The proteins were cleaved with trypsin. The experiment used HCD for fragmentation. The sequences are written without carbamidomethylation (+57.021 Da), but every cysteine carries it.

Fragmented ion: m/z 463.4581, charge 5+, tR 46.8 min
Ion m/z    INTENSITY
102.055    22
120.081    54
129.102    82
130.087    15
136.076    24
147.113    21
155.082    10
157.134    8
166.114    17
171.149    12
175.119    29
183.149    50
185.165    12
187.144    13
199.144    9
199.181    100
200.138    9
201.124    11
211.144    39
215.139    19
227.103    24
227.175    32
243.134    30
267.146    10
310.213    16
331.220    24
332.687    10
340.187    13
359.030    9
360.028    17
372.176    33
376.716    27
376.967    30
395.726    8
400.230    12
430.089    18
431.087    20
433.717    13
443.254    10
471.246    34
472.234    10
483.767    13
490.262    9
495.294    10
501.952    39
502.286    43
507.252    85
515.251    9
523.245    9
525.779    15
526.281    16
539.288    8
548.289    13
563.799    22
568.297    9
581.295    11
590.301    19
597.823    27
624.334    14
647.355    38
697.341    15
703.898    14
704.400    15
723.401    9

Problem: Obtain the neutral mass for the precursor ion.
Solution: 2312.254 Da, i.e. (m/z − 1.00728) × 5.

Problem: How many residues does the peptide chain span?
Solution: Length: 20 residues.

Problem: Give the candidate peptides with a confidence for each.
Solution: IEEVPELPLVVEDKVEGYKK (firm, 99%)

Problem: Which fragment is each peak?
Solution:
- y1, 147.113
- y4, 495.294
- y5, 624.334
- y6, 723.401
- y8^2+, 483.767
- y9^2+, 548.289
- y10^2+, 597.823
- y11^2+, 647.355
- y12^2+, 703.898
- y13^3+, 501.952
- b2, 243.134
- b3, 372.176
- b4, 471.246
- b5, 568.297
- b6, 697.341
- y1-H2O, 129.102
- y1-NH3, 130.087
- y9-H2O^2+, 539.288
- a2, 215.139
- PLV internal, 310.213
- PEL internal, 340.187
- imm(E), 102.055
- imm(Y), 136.076
- y13^3+ M+1, 502.286
- y12^2+ M+1, 704.400